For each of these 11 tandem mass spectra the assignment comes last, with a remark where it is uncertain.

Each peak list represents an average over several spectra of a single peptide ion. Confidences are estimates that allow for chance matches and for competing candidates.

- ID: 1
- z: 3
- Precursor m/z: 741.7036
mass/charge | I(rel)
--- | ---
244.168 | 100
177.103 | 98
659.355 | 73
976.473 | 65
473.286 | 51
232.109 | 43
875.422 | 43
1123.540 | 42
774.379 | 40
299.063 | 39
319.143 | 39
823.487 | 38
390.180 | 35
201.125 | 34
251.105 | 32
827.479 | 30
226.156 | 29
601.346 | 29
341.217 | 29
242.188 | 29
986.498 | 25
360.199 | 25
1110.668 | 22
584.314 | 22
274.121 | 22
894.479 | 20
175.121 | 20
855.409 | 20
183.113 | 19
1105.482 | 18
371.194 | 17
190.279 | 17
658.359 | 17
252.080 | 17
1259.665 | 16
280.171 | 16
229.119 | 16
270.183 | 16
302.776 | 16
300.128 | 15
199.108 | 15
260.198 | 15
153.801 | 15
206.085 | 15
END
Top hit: LDVN[Deamidated]TC[Carbamidomethyl]GLLLFTTDGELANR
Posterior probability: 0.90
Not ruled out: none
Matched intensity: 33%; Organism: Escherichia coli; Order not shown by the fragments: L1-D2, V3-L10, G15-E16, A18-N19
Identified fragments: 175.121 y(1); 201.125 a(2); 229.119 b(2); 360.199 y(3); 371.194 internal-GELA; 473.286 y(4); 584.314 y(5)-18; 659.355 y(6); 774.379 y(7); 875.422 y(8); 976.473 y(9); 1123.540 y(10)

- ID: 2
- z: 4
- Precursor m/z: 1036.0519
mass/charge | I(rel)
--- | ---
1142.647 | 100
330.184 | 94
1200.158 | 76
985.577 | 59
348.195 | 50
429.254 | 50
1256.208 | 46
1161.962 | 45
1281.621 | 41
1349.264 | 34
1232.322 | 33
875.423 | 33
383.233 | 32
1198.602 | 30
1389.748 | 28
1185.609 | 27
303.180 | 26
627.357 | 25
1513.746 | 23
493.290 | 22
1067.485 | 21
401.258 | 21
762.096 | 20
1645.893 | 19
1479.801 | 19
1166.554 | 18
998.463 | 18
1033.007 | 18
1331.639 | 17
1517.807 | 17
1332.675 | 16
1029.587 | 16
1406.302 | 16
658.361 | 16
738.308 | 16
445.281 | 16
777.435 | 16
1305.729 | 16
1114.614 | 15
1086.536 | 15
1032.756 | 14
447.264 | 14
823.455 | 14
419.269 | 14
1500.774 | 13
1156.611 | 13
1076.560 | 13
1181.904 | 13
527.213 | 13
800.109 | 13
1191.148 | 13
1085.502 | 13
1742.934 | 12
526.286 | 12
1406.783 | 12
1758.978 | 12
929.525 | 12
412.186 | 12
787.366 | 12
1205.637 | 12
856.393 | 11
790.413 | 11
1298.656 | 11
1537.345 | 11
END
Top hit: LFSVPNPGAADDFLSVINPESLVIKQGFAEPSLKDAVAGK
Posterior probability: 0.99
Not ruled out: none
Matched intensity: 59%; Organism: Escherichia coli; Order not shown by the fragments: L1-S3, P5-N6, P7-F13, P19-E20, S21-L22, G27-A29, P31-D35, A36-K40
Identified fragments: 330.184 b(3)-18; 348.195 b(3); 412.186 internal-PGAAD; 419.269 a(4); 429.254 b(4)-18; 445.281 y(5); 447.264 b(4); 493.290 y(10)^2; 526.286 internal-PESLV; 527.213 internal-PGAADD; 658.361 b(6); 762.096 y(22)^3; 800.109 y(23)^3; 823.455 y(16)^2; 929.525 y(18)^2; 985.577 y(10); 1029.587 y(20)^2; 1114.614 y(11); 1142.647 y(22)^2; 1161.962 y(34)^3; 1166.554 b(12)-18; 1191.148 y(23)-17^2; 1232.322 y(36)^3; 1256.208 y(24)^2; 1305.729 y(25)^2; 1331.639 b(13); 1349.264 y(26)^2; 1389.748 y(14); 1500.774 y(15)-17; 1513.746 b(15)-18; 1517.807 y(15); 1645.893 y(16); 1758.978 y(17)

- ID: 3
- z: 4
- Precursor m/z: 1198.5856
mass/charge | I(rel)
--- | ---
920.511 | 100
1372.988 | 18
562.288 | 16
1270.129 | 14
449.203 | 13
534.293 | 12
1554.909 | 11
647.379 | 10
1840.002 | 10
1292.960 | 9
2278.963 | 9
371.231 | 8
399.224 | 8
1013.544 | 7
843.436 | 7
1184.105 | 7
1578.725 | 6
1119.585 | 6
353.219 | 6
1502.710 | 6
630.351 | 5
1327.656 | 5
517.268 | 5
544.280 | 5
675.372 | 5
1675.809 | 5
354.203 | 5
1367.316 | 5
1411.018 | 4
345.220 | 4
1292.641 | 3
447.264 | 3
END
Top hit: LDGIYLPGSPSNVQPHLYGEN[Deamidated]GDEPDADPGRDLLSMAIINAALER
Posterior probability: 0.85
Not ruled out: none
Matched intensity: 79%; Organism: Escherichia coli; Order not shown by the fragments: L1-G3, P7-S9, S11-E20, G22-D23, P25-D28, P29-R45
Identified fragments: 371.231 a(4); 399.224 b(4); 447.264 internal-GIYL; 449.203 internal-DGIY; 534.293 a(5); 544.280 b(5)-18; 562.288 b(5); 647.379 a(6); 675.372 b(6); 920.511 y(17)^2; 1013.544 b(10); 1119.585 y(21)^2; 1184.105 y(22)^2; 1270.129 y(24)^2; 1292.641 y(36)^3; 1292.960 y(36)^3 13C; 1327.656 y(25)^2; 1372.988 y(39)^3; 1502.710 y(42)^3; 1840.002 y(17)

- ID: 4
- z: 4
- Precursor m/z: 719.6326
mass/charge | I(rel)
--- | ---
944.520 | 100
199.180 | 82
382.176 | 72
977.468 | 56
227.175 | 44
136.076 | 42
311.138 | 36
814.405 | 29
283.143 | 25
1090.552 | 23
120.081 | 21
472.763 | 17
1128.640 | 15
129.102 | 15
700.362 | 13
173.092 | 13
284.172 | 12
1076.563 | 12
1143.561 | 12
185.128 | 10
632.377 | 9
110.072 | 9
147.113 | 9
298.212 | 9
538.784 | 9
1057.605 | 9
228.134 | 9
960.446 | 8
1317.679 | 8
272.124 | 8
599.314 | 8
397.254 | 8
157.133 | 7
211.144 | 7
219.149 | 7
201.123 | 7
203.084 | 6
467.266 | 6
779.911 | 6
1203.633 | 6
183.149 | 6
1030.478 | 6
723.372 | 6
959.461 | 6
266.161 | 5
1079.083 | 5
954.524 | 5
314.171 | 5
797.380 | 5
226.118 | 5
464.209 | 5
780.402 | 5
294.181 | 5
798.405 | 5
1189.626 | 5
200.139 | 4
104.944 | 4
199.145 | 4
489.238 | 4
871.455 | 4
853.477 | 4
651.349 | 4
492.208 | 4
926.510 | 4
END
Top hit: LLAEAGYTADKPLTIN[Deamidated]LLYNTSDLHK
Posterior probability: 0.90
Not ruled out: none
Matched intensity: 49%; Organism: Escherichia coli; Order not shown by the fragments: E4-N16, S22-D23
Identified fragments: 110.072 imm(H); 129.102 y(1)-18; 136.076 imm(Y); 147.113 y(1); 157.133 internal-LA-28; 173.092 internal-TA; 183.149 internal-PL-28; 185.128 internal-LA; 199.180 a(2); 211.144 internal-PL; 227.175 b(2); 266.161 y(2)-18; 272.124 internal-AEA; 284.172 y(2); 298.212 b(3); 314.171 internal-LAE; 397.254 y(3); 489.238 y(8)^2; 599.314 y(5); 700.362 y(6); 797.380 y(7)-17; 814.405 y(7); 959.461 y(8)-18; 960.446 y(8)-17; 977.468 y(8); 1090.552 y(9); 1203.633 y(10)

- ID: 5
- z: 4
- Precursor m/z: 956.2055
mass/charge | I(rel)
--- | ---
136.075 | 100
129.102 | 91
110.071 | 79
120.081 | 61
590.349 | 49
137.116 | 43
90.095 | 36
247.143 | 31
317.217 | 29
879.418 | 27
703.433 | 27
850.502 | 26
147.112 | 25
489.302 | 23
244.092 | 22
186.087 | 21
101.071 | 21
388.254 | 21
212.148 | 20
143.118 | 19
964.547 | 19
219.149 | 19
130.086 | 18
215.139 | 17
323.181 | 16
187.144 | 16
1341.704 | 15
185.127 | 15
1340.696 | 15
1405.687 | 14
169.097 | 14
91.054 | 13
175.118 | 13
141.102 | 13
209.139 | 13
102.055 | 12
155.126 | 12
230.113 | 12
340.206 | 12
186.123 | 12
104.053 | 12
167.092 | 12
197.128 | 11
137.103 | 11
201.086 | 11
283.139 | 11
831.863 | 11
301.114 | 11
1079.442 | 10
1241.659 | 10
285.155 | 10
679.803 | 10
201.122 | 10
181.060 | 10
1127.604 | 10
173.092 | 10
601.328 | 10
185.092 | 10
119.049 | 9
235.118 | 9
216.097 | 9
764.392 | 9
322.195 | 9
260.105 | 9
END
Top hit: KGNTSLYDHNNNTSDYSKNGAGIENYNFITTAGLK
Posterior probability: 0.90
Not ruled out: none
Matched intensity: 63%; Organism: Escherichia coli; Order not shown by the fragments: K1-G2, N3-L6, H9-N12, T13-E24, G33-L34
Identified fragments: 102.055 imm(E); 110.071 imm(H); 120.081 imm(F); 129.102 y(1)-18; 130.086 y(1)-17; 136.075 imm(Y); 147.112 y(1); 169.097 b(2)-17; 173.092 internal-TA; 186.087 internal-GAG; 186.123 b(2); 187.144 internal-IT-28; 197.128 internal-IT-18; 201.122 internal-SL; 215.139 internal-IT; 216.097 internal-NT; 230.113 internal-TAG; 244.092 internal-EN; 283.139 b(3)-17; 317.217 y(3); 388.254 y(4); 489.302 y(5); 590.349 y(6); 601.328 b(6); 679.803 b(12)^2; 703.433 y(7); 764.392 b(7); 850.502 y(8); 879.418 b(8); 964.547 y(9); 1127.604 y(10); 1241.659 y(11)

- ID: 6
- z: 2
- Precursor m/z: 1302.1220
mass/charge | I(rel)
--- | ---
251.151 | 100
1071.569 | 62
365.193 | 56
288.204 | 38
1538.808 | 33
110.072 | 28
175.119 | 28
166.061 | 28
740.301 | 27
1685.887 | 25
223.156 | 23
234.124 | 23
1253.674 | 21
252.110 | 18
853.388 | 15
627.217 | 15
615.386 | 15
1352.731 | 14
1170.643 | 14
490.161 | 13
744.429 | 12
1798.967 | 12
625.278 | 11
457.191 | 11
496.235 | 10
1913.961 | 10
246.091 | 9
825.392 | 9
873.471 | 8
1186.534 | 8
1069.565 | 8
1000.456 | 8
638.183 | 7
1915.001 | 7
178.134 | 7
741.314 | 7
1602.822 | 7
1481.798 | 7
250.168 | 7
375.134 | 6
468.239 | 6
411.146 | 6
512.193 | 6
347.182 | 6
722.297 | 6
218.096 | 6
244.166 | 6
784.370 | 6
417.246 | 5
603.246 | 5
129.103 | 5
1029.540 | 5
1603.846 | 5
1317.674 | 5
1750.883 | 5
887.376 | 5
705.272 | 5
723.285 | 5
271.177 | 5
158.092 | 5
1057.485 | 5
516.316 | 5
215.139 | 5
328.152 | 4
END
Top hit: LHN[Deamidated]MEDLFGEVM[Oxidation]VPTEEVVEIR
Posterior probability: 0.99
Not ruled out: none
Matched intensity: 55%; Organism: Escherichia coli; Order not shown by the fragments: L1-H2, N3-F8, G9-V11, P14-T15
Identified fragments: 110.072 imm(H); 158.092 y(1)-17; 175.119 y(1); 223.156 a(2); 251.151 b(2); 271.177 y(2)-17; 288.204 y(2); 328.152 internal-PTE; 417.246 y(3); 457.191 internal-PTEE; 516.316 y(4); 615.386 y(5); 723.285 b(6)-18; 744.429 y(6); 873.471 y(7); 1071.569 y(9); 1170.643 y(10); 1253.674 y(11)-64; 1317.674 y(11); 1352.731 y(12)-64; 1481.798 y(13)-64; 1538.808 y(14)-64; 1602.822 y(14); 1603.846 y(14) 13C; 1685.887 y(15)-64; 1798.967 y(16)-64

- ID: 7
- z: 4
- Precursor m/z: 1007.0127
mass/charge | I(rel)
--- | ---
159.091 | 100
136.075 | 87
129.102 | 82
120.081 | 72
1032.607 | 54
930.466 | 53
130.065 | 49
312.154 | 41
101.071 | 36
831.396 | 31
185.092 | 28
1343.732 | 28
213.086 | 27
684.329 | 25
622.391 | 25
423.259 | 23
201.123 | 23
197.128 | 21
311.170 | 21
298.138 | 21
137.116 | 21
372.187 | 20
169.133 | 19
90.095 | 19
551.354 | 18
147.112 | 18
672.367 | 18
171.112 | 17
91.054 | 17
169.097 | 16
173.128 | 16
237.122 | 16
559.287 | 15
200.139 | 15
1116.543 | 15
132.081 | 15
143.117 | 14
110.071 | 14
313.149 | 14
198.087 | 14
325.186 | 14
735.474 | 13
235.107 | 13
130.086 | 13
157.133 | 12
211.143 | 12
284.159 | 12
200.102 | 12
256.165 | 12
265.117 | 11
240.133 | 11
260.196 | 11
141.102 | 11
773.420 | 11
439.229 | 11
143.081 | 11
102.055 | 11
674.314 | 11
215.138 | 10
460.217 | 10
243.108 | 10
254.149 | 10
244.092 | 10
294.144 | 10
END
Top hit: KQDPSGAFVWTTYAALQSLQAGLNQSDDPAEIAKYLK
Posterior probability: 0.90
Not ruled out: none
Matched intensity: 72%; Organism: Escherichia coli; Order not shown by the fragments: K1-D3, P4-A7, T11-D28, P29-E31
Identified fragments: 101.071 imm(Q); 102.055 imm(E); 120.081 b(2)-18^2; 129.102 y(1)-18; 130.086 y(1)-17; 136.075 imm(Y); 141.102 internal-PA-28; 143.081 internal-AA; 143.117 internal-GL-28; 147.112 y(1); 159.091 imm(W); 169.097 internal-PA; 171.112 internal-GL; 173.128 internal-SL-28; 185.092 internal-PS; 200.102 internal-QA; 200.139 internal-AK; 201.123 internal-SL; 213.086 internal-DP; 235.107 internal-YA; 237.122 internal-TY-28; 240.133 b(2)-17; 243.108 internal-NQ; 244.092 internal-QD; 256.165 internal-AAL; 260.196 y(2); 265.117 internal-TY; 298.138 internal-PAE; 313.149 internal-PSGA; 372.187 b(3); 423.259 y(3); 460.217 internal-PSGAF; 551.354 y(4); 559.287 internal-PSGAFV; 622.391 y(5); 684.329 b(7); 735.474 y(6); 831.396 b(8); 930.466 b(9); 1032.607 y(9); 1116.543 b(10)

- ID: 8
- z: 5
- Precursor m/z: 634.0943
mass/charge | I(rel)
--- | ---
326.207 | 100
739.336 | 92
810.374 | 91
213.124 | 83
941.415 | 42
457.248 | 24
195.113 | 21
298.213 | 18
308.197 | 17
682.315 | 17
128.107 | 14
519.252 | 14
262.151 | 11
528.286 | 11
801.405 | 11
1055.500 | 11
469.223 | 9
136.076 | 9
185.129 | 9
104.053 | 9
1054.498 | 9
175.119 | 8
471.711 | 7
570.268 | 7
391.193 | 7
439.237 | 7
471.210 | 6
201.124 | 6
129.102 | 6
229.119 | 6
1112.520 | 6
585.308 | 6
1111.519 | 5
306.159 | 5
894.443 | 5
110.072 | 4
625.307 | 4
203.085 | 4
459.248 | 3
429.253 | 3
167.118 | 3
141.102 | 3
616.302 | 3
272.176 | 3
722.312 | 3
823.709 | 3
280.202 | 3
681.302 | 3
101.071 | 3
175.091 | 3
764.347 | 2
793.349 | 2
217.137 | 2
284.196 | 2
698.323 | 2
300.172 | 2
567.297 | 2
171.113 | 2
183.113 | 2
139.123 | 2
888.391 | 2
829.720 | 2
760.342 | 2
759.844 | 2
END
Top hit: LDLYGKVDGLHYFSDNKSEDGDQTYMR
Posterior probability: 0.90
Not ruled out: none
Matched intensity: 10%; Order not shown by the fragments: L1-D2, L3-D15, N16-D22
Identified fragments: 101.071 imm(Q); 104.053 imm(M); 110.072 imm(H); 136.076 imm(Y); 175.119 y(1); 201.124 a(2); 229.119 b(2); 306.159 y(2); 469.223 y(3); 570.268 y(4); 681.302 y(5)-17; 698.323 y(5); 722.312 y(12)^2; 823.709 b(22)^3

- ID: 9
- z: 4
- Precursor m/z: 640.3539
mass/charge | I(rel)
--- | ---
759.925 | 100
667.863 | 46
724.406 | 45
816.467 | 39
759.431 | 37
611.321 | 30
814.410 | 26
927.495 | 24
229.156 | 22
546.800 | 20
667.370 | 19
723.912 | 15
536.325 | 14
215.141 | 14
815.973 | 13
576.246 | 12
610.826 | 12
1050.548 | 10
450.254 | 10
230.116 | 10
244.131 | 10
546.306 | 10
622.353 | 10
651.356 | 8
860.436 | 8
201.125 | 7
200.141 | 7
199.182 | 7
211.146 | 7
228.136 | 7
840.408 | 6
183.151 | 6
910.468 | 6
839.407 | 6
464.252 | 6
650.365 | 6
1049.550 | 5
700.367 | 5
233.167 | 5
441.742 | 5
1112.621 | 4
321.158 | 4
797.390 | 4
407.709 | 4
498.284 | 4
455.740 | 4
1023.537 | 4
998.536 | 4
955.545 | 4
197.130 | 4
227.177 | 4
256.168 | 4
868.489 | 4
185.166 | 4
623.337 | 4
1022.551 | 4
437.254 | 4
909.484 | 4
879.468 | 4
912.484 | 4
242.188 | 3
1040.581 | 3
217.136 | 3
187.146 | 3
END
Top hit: LKGNTGENLLALLEGRLDN[Deamidated]VVYR
Posterior probability: 0.99
Not ruled out: none
Matched intensity: 57%; Organism: Escherichia coli; Order not shown by the fragments: L1-K2, G3-E7, G15-R16, L17-D18, V21-R23
Identified fragments: 199.182 internal-LL-28; 200.141 internal-NL-28; 227.177 internal-LL; 228.136 internal-NL; 242.188 b(2); 321.158 y(2)-17; 407.709 b(8)^2; 437.254 y(3); 455.740 b(9)-17^2; 464.252 b(9)^2; 536.325 y(4); 546.800 y(9)^2; 611.321 y(10)^2; 651.356 y(5); 667.863 y(11)^2; 700.367 b(7); 724.406 y(12)^2; 759.925 y(13)^2; 797.390 b(8)-17; 814.410 b(8); 816.467 y(14)^2; 879.468 y(7); 909.484 b(9)-18; 910.468 b(9)-17; 927.495 b(9); 1040.581 b(10)

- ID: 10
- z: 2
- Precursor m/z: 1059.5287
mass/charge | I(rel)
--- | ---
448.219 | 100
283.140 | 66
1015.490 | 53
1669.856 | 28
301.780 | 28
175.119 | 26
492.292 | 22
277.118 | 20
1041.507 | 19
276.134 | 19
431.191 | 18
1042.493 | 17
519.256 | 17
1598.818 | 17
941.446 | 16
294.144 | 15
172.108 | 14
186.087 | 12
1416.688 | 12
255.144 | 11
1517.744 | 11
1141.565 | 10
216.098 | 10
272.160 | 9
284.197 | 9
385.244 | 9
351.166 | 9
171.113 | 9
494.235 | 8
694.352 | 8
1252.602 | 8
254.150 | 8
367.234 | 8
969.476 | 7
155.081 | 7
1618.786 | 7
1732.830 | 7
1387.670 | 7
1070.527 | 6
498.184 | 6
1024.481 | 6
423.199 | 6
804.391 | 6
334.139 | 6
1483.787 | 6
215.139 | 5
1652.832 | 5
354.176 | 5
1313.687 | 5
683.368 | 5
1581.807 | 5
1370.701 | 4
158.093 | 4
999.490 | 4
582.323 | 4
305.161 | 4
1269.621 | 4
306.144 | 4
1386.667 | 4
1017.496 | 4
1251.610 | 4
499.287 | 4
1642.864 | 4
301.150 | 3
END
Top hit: LGLTN[Deamidated]TTFQTVHGLDAPGQF
Posterior probability: 0.98
Not ruled out: none
Matched intensity: 52%; Organism: Escherichia coli; Order not shown by the fragments: L1-G2, T10-V11, G13-D15, Q19-F20
Identified fragments: 171.113 b(2); 254.150 internal-GLT-18; 272.160 internal-GLT; 276.134 y(2)-18; 277.118 y(2)-17; 283.140 internal-PGQ; 284.197 b(3); 294.144 y(2); 334.139 y(3)-17; 351.166 y(3); 354.176 internal-APGQ; 367.234 b(4)-18; 385.244 b(4); 423.199 internal-HGLD; 431.191 y(4)-17; 448.219 y(4); 519.256 y(5); 804.391 y(8); 941.446 y(9); 1141.565 y(11); 1251.610 y(12)-18; 1252.602 y(12)-17; 1269.621 y(12); 1416.688 y(13); 1517.744 y(14); 1618.786 y(15); 1652.832 b(16)-18

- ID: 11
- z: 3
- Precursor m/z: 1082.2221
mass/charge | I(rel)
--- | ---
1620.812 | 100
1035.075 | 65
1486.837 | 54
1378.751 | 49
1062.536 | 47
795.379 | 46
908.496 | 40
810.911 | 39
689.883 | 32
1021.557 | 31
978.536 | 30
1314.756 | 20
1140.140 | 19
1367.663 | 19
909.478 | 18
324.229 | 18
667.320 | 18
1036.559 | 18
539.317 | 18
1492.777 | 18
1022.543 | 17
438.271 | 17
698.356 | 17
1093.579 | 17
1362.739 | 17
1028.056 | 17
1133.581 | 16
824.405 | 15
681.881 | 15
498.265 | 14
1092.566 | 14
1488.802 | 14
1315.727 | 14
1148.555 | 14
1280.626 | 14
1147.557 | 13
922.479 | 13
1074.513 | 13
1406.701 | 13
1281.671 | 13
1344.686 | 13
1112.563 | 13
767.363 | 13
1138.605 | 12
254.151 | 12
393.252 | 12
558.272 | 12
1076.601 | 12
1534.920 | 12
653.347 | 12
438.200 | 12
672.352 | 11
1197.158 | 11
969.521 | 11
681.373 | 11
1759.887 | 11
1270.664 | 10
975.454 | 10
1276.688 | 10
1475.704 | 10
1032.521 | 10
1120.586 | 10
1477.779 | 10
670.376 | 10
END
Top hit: LGNNVSIGAN[Deamidated]AVIESGVELGDNVIIGAGC[Carbamidomethyl]FVGK
Posterior probability: 0.75
Not ruled out: none
Identified fragments: 498.265 b(5); 667.320 y(6); 670.376 a(7); 681.373 b(7)-17; 698.356 b(7); 795.379 y(8); 908.496 y(9); 1021.557 y(10); 1022.543 y(10) 13C; 1093.579 b(12)-18; 1120.586 y(11); 1406.701 y(14)

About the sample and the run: Sampled organism(s): Escherichia coli. The technique used to fragment the peptides was HCD.